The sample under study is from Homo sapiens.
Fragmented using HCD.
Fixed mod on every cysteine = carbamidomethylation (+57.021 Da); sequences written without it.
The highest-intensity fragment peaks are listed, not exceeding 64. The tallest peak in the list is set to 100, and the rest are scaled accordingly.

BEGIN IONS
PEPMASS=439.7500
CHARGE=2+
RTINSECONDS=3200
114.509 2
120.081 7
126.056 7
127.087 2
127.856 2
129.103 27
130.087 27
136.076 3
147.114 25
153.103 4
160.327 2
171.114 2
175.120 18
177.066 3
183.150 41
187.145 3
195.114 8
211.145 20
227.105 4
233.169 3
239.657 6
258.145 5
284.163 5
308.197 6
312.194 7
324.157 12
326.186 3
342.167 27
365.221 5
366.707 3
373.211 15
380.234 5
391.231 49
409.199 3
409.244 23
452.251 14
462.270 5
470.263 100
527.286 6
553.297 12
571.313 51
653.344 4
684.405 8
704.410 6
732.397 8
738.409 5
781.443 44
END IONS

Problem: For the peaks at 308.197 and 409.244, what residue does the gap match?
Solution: gap=101.047; residue=threonine (T); residue mass=101.048

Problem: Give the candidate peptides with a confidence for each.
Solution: PPITPPEK (prob. 0.90)

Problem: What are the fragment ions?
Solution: 129.103 -> y1-H2O+, 130.087 -> y1-NH3+, 147.114 -> y1+, 183.150 -> int PI-CO, 195.114 -> b2+, 211.145 -> int PI, 227.105 -> int PE, 258.145 -> y2-H2O+, 308.197 -> b3+, 312.194 -> int PIT, 324.157 -> int PPE, 373.211 -> y3+, 391.231 -> y7++, 409.244 -> b4+, 452.251 -> y4-H2O+, 470.263 -> y4+, 553.297 -> y5-H2O+, 571.313 -> y5+, 684.405 -> y6+, 732.397 -> b7+, 781.443 -> y7+

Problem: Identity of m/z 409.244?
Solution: m/z 409.244 is labelled b4+, which refers to the first 4 residues (PPIT), charge 1+.

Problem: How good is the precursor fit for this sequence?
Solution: The error is -6.2 ppm, given a calculated m/z of 439.7527.

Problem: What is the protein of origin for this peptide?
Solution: CCR4-NOT transcription complex subunit 11 (CNOT11, Q9UKZ1), residues 175 to 182.

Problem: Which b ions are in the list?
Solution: b2, b3, b4 and b7.